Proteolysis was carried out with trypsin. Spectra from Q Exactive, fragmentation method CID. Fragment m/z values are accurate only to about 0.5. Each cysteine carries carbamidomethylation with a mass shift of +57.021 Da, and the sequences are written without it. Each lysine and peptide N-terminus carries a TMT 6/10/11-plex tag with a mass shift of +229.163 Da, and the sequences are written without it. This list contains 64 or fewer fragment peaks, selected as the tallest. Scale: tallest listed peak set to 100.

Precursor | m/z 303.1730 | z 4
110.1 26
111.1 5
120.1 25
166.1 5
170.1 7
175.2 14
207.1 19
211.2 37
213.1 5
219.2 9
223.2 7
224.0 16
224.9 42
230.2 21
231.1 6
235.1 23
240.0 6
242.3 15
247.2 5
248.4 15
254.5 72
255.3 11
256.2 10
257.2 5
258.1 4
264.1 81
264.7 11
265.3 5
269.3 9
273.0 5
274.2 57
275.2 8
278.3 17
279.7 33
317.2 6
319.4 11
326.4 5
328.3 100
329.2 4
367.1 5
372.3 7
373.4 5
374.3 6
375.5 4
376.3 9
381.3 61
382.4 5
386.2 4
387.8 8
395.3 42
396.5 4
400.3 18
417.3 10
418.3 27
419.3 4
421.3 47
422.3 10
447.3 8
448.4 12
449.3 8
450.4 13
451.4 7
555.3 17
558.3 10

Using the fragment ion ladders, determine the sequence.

The precursor sits at m/z 303.1730 with charge 4+, so the neutral mass is 1208.663 Da.

y series, reading in from the C-terminus, initial value water plus a proton (19.018):
y1 175.2: +156.2 = R
y2 274.2: +99.0 = V
y3 421.3: +147.1 = F
y4 558.3: +137.0 = H
Gap from the last y ion to MH+: 651.4 = a gap, not read here

Reading from the N-terminal end, the b series starts at a proton (1.007):
b1 317.2: +316.2 = S with the terminal +229.16
b2 418.3: +101.1 = T
b3 555.3: +137.0 = H

Across the two ladders, b 555.3 to the complement of y 558.3: 97.1 = P

Peptide: STHPHFVR | calculated mass: 1208.662 Da.

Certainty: 99%
Peak annotations:
  110.1 immonium H
  120.1 immonium F
  175.2 y1
  211.2 y3(2+)
  264.1 b5(3+)
  274.2 y2
  278.3 b3(2+)
  279.7 y4(2+)
  317.2 b1
  328.3 y5(2+)
  395.3 b5(2+)
  400.3 b2-H2O
  418.3 b2
  419.3 b2+i
  421.3 y3
  422.3 y3+i
  447.3 y7(2+)
  555.3 b3
  558.3 y4